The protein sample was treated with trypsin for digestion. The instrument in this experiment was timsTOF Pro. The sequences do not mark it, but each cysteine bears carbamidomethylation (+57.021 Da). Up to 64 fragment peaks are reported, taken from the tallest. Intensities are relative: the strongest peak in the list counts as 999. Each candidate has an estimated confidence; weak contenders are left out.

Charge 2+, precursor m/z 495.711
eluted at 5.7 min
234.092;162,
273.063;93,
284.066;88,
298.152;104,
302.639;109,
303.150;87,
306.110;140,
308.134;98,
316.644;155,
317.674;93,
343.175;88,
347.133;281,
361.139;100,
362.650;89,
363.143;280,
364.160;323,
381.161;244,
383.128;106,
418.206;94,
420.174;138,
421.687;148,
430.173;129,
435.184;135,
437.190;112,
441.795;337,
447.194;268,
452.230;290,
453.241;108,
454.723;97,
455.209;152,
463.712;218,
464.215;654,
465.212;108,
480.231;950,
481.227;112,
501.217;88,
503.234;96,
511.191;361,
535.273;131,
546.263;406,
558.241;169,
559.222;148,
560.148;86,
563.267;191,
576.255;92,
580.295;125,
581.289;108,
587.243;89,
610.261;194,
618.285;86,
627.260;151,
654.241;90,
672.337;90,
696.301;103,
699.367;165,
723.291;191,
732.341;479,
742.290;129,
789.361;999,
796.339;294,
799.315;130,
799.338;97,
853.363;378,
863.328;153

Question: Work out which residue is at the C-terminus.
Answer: K = lysine.

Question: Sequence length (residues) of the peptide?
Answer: A total of 8 residues.

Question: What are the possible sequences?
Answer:
* HGWVM[Oxidation]CGK, probability 0.99

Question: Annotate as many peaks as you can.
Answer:
- 347.133: y3-NH3+
- 364.160: y3+
- 381.161: b3+
- 447.194: y4-CH4SO+
- 463.712: precursor-CH4SO++
- 480.231: b4+
- 511.191: y4+
- 546.263: y5-CH4SO+
- 563.267: b5-CH4SO+
- 610.261: y5+
- 627.260: b5+
- 723.291: b6-CH4SO+
- 732.341: y6-CH4SO+
- 789.361: y7-CH4SO+
- 796.339: y6+
- 853.363: y7+

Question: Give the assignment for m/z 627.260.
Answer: The signal at m/z 627.260 corresponds to b5+, namely the first 5 residues (HGWVM), charge 1+.

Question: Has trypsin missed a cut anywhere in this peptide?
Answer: There are none.

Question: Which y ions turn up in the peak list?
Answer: y3, y4, y5, y6 and y7.

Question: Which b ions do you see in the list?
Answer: b3, b4 and b5.